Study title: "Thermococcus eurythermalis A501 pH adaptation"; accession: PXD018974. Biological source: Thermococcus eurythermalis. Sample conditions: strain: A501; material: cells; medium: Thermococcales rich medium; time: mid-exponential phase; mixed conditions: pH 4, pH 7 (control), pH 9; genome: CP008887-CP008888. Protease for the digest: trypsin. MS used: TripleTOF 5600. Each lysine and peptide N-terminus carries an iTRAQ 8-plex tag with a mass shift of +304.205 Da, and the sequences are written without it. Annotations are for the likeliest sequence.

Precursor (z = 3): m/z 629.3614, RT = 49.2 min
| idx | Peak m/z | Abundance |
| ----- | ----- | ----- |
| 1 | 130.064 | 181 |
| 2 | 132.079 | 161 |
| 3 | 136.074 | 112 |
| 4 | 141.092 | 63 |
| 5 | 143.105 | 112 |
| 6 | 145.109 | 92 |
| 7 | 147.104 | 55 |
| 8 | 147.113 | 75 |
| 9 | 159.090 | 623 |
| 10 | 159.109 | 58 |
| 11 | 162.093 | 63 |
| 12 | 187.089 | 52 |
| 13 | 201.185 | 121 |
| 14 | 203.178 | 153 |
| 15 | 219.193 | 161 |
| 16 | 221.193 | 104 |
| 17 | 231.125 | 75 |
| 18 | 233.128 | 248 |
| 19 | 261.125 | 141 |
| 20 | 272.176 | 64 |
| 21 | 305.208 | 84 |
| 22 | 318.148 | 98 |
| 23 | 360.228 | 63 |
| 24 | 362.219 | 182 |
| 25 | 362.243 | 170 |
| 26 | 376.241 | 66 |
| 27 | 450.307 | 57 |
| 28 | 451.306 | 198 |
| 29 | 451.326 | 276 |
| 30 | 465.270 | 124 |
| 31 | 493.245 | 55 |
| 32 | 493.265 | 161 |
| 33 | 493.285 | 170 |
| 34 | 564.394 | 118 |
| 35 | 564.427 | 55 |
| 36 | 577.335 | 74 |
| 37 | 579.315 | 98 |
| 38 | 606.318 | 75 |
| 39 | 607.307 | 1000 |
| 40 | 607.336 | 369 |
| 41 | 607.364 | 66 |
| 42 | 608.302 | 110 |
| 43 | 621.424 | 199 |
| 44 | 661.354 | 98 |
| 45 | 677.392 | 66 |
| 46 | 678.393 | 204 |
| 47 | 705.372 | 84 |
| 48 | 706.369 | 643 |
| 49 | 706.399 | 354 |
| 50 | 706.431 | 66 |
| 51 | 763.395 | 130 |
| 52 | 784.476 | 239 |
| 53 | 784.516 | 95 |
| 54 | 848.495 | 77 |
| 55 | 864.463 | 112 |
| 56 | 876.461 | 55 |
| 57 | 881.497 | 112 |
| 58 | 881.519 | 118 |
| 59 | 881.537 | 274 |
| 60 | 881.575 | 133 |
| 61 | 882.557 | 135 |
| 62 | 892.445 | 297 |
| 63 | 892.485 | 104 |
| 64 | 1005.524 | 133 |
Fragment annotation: [(451.326, "y_1 +K"), (564.394, "y_2 +L"), (621.424, "y_3 +G"), (784.476, "y_4 +Y"), (881.537, "y_5 +P"), (362.243, "b_1 +G"), (493.265, "b_2 +M"), (607.307, "b_3 +N"), (706.399, "b_4 +V"), (892.485, "b_5 +W"), (1005.524, "b_6 +L"), (465.270, "a_2"), (579.315, "a_3"), (678.393, "a_4"), (864.463, "a_5"), (318.148, "internal PYG"), (136.074, "imm(Y)"), (159.090, "imm(W)"), (305.208, "whole tag"), (608.302, "b_3 iso1")]
First choice: GMNVWLPYGLK
P(correct): 99%
Mods: only the fixed ones
Calculated mass: 1885.0745 Da
Precursor mass error: -6.4 ppm
Intensity explained: 45%
Cleavages seen: 10 of 10
Neutral mass: 1885.062 Da